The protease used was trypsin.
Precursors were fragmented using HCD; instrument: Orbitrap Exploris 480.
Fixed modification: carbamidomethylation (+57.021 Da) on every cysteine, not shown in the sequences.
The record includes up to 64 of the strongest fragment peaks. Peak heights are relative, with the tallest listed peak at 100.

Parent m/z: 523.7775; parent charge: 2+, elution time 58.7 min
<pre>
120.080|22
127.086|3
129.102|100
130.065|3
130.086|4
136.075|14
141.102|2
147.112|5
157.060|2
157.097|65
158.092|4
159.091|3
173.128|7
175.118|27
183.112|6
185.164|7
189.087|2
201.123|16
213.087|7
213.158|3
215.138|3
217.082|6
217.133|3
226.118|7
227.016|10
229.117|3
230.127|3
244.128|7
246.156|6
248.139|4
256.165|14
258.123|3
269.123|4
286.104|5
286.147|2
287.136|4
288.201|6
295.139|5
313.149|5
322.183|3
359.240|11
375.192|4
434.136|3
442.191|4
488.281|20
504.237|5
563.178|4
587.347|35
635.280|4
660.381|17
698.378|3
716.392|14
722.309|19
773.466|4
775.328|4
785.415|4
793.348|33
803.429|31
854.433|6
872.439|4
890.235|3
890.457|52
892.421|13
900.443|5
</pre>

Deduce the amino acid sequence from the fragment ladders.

The neutral mass of the precursor (m/z 523.7775, 2+) is 1045.540 Da.

y series, read from the C-terminus, beginning at water plus a proton (19.018):
y1 175.118: +156.100 = R
y2 288.201: +113.083 = L/I
y3 359.240: +71.039 = A
y4 488.281: +129.041 = E
y5 587.347: +99.066 = V
y6 716.392: +129.045 = E
y7 803.429: +87.037 = S
y8 890.457: +87.028 = S
Final y -> MH+: 156.09 = a gap that could be R, or G + V

With a proton (1.007) as the starting point, the b ladder from the N-terminus reads:
b? 157.097: +156.090 = a gap that could be R, or G + V
b? 244.128: +87.031 = S
b? 872.439: +628.311 = residues left unassigned
Step from the last b ion to MH+ less water: 156.10 = R

That gives [gap 156.090]SSEVEALR; these steps do not settle the rest. Any L could be I.

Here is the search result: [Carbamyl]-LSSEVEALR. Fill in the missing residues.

156.090: [Carbamyl]-L, 156.090 by calculation
Peptide mass: 1045.540 Da (calculated).

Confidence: probable, 85%
Assigned peaks: a1+ at 129.102, b1+ at 157.097, y1-NH3+ at 158.092, y1+ at 175.118, internal SE-CO at 189.087, internal EV-CO at 201.123, internal SE at 217.082, b2-H2O+ at 226.118, internal EV at 229.117, b2+ at 244.128, y2+ at 288.201, b3-H2O+ at 313.149, y3+ at 359.240, b4-H2O+ at 442.191, y4+ at 488.281, y5+ at 587.347, y6-H2O+ at 698.378, y6+ at 716.392, y7-H2O+ at 785.415, y7+ at 803.429, b8+ at 872.439, y8+ at 890.457